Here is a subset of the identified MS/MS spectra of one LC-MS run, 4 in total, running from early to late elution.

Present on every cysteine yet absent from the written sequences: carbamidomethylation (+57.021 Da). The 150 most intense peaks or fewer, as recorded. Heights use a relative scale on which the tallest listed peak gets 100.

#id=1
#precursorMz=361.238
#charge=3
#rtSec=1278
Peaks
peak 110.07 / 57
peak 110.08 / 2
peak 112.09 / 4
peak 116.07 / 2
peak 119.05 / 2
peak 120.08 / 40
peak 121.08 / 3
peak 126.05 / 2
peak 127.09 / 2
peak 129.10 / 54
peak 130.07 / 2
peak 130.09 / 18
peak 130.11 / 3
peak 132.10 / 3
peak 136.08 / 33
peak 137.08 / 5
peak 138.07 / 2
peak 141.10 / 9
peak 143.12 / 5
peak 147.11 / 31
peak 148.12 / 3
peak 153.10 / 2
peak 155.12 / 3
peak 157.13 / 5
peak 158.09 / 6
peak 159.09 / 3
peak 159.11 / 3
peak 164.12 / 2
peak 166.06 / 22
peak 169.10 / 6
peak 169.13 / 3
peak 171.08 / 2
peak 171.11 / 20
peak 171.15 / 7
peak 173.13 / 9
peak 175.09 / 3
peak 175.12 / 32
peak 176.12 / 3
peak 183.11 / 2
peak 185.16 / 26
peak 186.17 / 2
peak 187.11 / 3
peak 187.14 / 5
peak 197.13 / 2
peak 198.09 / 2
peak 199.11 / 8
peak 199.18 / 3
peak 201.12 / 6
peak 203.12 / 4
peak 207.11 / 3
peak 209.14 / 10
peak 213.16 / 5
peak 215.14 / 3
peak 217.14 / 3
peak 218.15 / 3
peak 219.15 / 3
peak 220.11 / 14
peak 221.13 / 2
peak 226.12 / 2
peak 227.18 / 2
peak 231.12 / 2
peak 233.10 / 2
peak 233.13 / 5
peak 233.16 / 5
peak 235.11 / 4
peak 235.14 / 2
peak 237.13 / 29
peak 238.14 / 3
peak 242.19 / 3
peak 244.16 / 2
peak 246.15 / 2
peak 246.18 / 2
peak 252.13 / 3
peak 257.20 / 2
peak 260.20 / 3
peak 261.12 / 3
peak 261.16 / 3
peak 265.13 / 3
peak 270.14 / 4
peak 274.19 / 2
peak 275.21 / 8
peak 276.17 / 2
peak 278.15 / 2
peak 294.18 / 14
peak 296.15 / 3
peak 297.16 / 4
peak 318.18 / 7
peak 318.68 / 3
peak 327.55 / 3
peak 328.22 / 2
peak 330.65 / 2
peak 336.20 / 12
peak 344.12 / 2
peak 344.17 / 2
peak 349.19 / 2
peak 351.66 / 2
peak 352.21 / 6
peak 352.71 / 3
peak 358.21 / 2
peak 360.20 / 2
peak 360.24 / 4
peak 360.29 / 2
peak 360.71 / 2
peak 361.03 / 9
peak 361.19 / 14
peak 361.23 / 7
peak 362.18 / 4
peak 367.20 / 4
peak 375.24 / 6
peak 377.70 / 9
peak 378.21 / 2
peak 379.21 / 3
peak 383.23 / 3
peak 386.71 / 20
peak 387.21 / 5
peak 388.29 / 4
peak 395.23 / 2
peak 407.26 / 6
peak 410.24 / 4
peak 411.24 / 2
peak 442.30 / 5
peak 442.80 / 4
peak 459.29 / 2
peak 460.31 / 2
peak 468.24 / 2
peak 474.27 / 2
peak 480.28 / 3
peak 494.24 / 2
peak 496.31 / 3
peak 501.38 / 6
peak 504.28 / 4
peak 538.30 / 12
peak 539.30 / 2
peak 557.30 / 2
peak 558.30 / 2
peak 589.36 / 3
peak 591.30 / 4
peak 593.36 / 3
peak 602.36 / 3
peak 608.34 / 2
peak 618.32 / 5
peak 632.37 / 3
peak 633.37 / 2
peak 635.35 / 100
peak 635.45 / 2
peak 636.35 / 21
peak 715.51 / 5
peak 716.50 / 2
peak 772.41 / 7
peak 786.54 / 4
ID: TPPATILIKK - very likely
Fragment annotation: y1-H2O (129.10) | y1 (147.11) | a2 (171.11) | y1-NH3 (130.09) | y2 (275.21) | b2 (199.11) | y4 (501.38) | y6 (715.51) | y8^2+ (442.30) | b4 (367.20) | y3 (388.29) | y7 (786.54) | y8^2+ M+1 (442.80) | y1-H2O M+1 (130.11) | y9^3+ (327.55) | y1 M+1 (148.12) | y2-H2O (257.20) | b4-H2O (349.19) | y6 M+1 (716.50) | b9-H2O^2+ (459.29) | b3-H2O (278.15) | b5 (468.24)

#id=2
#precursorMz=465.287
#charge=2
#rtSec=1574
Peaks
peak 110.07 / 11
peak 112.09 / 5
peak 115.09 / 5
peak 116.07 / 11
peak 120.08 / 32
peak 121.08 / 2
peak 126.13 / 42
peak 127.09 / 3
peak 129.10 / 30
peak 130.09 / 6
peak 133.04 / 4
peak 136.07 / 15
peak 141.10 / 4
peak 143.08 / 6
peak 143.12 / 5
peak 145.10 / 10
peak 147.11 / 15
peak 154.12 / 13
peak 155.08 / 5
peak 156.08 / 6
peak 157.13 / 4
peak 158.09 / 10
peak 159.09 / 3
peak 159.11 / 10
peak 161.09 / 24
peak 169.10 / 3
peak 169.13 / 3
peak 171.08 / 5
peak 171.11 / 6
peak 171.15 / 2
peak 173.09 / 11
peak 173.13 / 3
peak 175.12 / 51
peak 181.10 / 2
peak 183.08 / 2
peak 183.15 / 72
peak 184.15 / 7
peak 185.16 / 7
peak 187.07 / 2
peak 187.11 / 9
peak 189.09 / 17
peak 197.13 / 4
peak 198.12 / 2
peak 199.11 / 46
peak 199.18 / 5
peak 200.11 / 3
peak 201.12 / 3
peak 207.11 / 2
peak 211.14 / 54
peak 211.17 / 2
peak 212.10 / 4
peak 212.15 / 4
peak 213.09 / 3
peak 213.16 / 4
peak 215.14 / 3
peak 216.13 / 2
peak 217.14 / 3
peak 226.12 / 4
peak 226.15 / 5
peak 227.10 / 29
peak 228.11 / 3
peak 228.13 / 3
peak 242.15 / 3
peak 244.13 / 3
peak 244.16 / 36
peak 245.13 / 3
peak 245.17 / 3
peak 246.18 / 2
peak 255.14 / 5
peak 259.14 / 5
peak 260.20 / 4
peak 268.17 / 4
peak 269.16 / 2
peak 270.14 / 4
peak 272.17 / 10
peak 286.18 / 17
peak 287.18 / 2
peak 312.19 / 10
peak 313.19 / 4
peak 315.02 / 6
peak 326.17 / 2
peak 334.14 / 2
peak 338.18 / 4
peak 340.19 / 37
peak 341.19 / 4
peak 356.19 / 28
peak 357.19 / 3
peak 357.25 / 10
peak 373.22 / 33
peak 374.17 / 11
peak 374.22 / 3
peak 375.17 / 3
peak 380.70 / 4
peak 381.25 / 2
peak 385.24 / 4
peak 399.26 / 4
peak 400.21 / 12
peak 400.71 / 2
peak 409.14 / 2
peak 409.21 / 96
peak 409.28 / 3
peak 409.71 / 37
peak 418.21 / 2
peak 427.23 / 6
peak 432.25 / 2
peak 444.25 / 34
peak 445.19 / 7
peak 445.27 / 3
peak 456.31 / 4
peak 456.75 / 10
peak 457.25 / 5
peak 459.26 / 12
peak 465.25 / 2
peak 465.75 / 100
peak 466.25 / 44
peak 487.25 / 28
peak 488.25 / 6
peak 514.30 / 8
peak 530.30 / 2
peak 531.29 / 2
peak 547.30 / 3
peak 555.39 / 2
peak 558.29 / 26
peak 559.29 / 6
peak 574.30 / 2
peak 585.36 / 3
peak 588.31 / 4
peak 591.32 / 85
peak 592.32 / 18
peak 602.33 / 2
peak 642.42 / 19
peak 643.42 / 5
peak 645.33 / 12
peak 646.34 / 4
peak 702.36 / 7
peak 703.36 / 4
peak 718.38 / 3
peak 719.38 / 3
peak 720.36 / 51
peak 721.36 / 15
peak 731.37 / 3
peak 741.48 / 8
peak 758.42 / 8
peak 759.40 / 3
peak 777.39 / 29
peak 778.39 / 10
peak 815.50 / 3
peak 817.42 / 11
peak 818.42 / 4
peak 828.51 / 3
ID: TSVSVVLPK - very likely
Fragment annotation: y2 (244.16) | y1-H2O (129.10) | a2 (161.09) | y6 (642.42) | b2 (189.09) | y1 (147.11) | y3 (357.25) | y7 (741.48) | y1-NH3 (130.09) | b2-H2O (171.08) | y2-H2O (226.15) | y6 M+1 (643.42) | b3-H2O (270.14) | y4 (456.31) | y8 (828.51) | y2 M+1 (245.17) | y5 (555.39)

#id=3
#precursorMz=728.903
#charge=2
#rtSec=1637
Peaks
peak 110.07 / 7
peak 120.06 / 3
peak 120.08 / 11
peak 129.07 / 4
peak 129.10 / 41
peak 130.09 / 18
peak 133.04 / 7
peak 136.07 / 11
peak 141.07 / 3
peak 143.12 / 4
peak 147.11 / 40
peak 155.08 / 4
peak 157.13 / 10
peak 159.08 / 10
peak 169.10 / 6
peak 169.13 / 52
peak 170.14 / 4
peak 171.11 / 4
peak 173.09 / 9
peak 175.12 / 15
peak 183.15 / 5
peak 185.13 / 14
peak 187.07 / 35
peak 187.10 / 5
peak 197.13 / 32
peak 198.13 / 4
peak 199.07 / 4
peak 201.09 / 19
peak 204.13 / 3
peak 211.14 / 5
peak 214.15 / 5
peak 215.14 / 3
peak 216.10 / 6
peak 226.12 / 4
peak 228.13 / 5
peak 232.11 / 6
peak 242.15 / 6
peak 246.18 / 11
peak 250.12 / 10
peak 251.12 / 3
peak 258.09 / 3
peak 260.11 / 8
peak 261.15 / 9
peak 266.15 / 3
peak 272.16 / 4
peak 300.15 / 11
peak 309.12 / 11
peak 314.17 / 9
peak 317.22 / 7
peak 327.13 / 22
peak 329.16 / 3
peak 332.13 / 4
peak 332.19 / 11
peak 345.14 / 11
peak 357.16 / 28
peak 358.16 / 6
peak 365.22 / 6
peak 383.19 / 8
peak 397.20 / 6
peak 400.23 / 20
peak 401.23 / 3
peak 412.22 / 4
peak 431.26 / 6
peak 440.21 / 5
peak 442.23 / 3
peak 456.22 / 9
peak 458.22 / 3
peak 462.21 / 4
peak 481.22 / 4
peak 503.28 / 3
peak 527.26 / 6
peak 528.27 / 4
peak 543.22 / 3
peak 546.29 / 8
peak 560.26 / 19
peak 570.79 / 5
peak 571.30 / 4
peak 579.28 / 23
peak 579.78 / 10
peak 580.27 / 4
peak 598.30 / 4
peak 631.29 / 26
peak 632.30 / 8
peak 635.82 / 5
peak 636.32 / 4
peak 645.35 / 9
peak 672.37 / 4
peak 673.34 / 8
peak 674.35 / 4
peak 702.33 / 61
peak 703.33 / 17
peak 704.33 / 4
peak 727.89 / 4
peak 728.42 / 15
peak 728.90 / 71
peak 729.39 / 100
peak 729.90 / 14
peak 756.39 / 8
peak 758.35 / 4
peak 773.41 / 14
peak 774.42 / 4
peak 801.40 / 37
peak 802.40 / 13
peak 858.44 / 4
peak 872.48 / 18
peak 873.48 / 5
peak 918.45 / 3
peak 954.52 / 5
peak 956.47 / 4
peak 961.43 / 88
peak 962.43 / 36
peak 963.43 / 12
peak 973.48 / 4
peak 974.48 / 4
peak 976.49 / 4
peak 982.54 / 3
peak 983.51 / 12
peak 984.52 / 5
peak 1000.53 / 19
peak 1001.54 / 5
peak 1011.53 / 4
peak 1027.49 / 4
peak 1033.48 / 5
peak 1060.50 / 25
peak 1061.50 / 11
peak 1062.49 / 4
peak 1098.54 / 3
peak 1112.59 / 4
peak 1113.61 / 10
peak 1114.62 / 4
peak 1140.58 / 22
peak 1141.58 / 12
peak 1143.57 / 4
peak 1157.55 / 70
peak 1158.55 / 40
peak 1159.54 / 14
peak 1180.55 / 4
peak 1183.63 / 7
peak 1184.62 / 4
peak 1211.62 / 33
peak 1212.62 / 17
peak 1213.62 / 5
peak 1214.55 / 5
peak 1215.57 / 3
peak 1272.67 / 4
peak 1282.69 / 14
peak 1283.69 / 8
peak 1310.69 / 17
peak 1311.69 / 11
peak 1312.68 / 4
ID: IAELLREEGEAVK - near certain
Fragment annotation: precursor^2+ (728.90) | y1-H2O (129.10) | y1 (147.11) | b11 (1211.62) | b10 (1140.58) | y1-NH3 (130.09) | b12 (1310.69) | b11 M+1 (1212.62) | a12 (1282.69) | b2 (185.13) | b10 M+1 (1141.58) | y2 (246.18) | b12 M+1 (1311.69) | a2 (157.13) | b3 (314.17) | a12 M+1 (1283.69) | a11 (1183.63) | y3 (317.22) | b11 M+2 (1213.62) | b8 (954.52) | b10^2+ (570.79) | a10 (1112.59) | b9 (1011.53) | b10^2+ M+1 (571.30) | b12 M+2 (1312.68) | y11 (1272.67) | y5 (503.28)
Probable second peptide in the scan: GELPVCVAACPQR, charge 2, m/z 728.85; its peaks: y1 (175.12) | b2 (187.07) | b3 (300.15) | b4 (397.20) | y3 (400.23) | y4 (560.26) | y5 (631.29) | y6 (702.33) | y7 (801.40) | y8 (961.43) | y9 (1060.50) | y10 (1157.55)

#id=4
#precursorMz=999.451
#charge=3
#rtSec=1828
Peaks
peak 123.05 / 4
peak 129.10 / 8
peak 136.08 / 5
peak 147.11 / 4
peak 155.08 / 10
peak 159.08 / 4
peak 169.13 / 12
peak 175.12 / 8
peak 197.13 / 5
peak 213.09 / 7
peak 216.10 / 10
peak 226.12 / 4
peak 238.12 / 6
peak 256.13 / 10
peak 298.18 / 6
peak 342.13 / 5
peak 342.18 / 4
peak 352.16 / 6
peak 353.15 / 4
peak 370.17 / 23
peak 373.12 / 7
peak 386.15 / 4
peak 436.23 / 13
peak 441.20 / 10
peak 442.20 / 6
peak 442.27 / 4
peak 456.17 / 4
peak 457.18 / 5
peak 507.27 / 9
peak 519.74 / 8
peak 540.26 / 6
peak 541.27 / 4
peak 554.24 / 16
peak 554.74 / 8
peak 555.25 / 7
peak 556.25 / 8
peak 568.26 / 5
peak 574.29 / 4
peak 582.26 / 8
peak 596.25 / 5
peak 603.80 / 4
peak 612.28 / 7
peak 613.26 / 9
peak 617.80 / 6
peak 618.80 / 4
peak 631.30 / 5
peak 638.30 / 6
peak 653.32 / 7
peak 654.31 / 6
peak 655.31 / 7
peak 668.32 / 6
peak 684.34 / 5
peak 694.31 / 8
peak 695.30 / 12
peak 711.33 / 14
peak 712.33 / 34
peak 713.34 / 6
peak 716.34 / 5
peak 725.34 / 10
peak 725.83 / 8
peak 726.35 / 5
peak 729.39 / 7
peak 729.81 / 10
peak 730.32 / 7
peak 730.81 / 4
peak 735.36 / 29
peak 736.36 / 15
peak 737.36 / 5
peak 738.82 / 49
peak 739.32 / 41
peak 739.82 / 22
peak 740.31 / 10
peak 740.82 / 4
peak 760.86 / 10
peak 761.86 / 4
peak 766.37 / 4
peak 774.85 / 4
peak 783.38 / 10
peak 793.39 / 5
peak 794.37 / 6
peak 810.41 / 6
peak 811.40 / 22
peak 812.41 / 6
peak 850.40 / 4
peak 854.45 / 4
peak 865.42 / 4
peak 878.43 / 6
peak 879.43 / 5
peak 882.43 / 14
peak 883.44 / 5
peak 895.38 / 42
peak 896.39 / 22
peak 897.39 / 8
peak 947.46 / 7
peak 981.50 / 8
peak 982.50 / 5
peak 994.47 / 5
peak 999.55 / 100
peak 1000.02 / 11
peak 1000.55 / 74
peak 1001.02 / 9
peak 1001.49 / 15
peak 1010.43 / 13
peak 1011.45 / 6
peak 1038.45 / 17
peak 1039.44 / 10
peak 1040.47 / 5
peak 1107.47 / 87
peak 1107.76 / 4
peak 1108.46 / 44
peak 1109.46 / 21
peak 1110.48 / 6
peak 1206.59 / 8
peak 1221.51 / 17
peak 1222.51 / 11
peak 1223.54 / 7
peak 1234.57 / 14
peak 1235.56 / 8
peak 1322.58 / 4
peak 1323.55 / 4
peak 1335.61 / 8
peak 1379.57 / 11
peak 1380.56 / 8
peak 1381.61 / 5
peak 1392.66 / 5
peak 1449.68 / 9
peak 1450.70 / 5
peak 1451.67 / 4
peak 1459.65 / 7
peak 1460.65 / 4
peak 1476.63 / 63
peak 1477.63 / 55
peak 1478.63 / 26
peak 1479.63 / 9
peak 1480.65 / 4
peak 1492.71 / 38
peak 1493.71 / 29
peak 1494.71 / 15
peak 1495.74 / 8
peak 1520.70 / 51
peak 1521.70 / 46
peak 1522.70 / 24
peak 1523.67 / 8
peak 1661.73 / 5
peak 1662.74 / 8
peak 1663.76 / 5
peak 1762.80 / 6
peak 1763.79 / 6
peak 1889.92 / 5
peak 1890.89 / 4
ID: GMGPGPRPQCPVTGGAPGTNPDCPMAGGFR - near certain
Fragment annotation: y10 (1107.47) | y14 (1476.63) | y14 M+1 (1477.63) | b16 (1520.70) | y14^2+ (738.82) | b16 M+1 (1521.70) | y10 M+1 (1108.46) | y8 (895.38) | y14^2+ M+1 (739.32) | a16 (1492.71) | a16 M+1 (1493.71) | y7 (735.36) | y14 M+2 (1478.63) | b16 M+2 (1522.70) | internal PGTN (370.17) | y14^2+ M+2 (739.82) | y8 M+1 (896.39) | y10 M+2 (1109.46) | y11 (1221.51) | b10 (1038.45) | y10^2+ (554.24) | a16 M+2 (1494.71) | internal PRPQCP (736.36) | b12 (1234.57) | y4 (436.23) | y9 (1010.43) | internal PV-CO (169.13) | y11 M+1 (1222.51) | y13 (1379.57) | internal TN (216.10) | internal GP (155.08) | internal PGT (256.13) | b15^2+ (725.34) | y14-H2O^2+ (729.81) | b10 M+1 (1039.44) | b16^2+ (760.86) | b15 (1449.68) | y5 (507.27) | y14 M+3 (1479.63) | b13 (1335.61) | y10^2+ M+1 (554.74) | y1 (175.12) | b10^2+ (519.74) | y17 M+1 (1662.74) | internal PD (213.09) | b7 (653.32) | y14-H2O^2+ M+1 (730.32) | internal PDC (373.12) | b12^2+ (617.80) | b9 (878.43) | y6 (638.30) | internal PGT-H2O (238.12) | b13^2+ (668.32) | internal PVT (298.18) | b11^2+ (568.26) | y17 (1661.73) | b14 (1392.66) | internal PV (197.13) | b15-H2O^2+ (716.34) | internal PRPQCP M+1 (737.36) | b9 M+1 (879.43) | y14-H2O^2+ M+2 (730.81) | y12 (1322.58) | internal PQC (386.15) | internal PQ (226.12) | internal TG (159.08)

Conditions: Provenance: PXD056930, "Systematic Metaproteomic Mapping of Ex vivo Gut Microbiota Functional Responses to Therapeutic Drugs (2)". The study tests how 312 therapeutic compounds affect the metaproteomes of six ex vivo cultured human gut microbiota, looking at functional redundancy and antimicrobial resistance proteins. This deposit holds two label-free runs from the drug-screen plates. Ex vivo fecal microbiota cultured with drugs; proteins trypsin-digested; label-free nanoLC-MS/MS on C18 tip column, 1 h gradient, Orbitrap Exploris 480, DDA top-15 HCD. Sample conditions: organism: human gut metagenome; material: feces (ex vivo cultured gut microbiota). Digestion was done with trypsin. MS/MS on Orbitrap Exploris 480, fragmentation by HCD.